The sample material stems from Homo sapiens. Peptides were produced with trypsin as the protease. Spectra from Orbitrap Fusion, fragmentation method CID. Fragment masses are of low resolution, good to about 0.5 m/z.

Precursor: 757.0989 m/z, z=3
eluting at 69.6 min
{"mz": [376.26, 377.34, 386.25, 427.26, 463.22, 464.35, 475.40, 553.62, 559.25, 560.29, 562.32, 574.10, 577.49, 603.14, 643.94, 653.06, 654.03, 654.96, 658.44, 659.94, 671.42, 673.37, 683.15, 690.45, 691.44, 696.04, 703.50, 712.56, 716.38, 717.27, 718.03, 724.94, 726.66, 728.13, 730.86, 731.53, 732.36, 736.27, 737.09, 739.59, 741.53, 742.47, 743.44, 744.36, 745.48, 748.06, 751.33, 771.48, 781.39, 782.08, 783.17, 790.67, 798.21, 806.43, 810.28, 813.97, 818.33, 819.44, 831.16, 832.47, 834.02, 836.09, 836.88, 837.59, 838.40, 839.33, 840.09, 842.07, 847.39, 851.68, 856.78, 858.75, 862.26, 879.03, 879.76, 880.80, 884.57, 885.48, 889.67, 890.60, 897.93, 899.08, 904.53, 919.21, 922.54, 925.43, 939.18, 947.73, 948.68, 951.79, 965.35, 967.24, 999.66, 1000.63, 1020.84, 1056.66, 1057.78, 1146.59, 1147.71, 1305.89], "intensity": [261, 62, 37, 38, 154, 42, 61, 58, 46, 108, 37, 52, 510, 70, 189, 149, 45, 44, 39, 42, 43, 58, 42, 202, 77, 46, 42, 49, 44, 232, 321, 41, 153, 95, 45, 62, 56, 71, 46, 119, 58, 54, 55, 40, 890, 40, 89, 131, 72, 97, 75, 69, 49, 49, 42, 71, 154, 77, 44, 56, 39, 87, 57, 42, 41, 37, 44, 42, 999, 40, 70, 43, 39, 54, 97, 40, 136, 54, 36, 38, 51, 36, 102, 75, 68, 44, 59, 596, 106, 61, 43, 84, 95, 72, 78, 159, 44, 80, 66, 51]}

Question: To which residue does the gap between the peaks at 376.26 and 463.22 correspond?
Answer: The spacing of 86.96 matches serine (S), whose residue mass is 87.03.

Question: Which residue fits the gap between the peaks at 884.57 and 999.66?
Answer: The two peaks differ by 115.09; this matches aspartate (D), residue mass 115.03.

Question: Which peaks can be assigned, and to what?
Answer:
376.26,y1
377.34,y1 iso1
463.22,y2
464.35,y2 iso1
560.29,y3-NH3
562.32,y8 2+
577.49,y3
643.94,b10-H2O 2+
653.06,b10 2+
658.44,b4
673.37,y4-NH3
690.45,y4
691.44,y4 iso1
726.66,b11 2+
751.33,precursor-H2O 3+
771.48,b5
806.43,y12 2+
847.39,b13 2+
884.57,b6
885.48,b6 iso1
947.73,b15 2+
999.66,b7
1000.63,b7 iso1
1146.59,b8
1147.71,b8 iso1

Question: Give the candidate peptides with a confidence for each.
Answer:
- [TMT6plex]-SDLLILDFGTFQLNSK[TMT6plex]: secure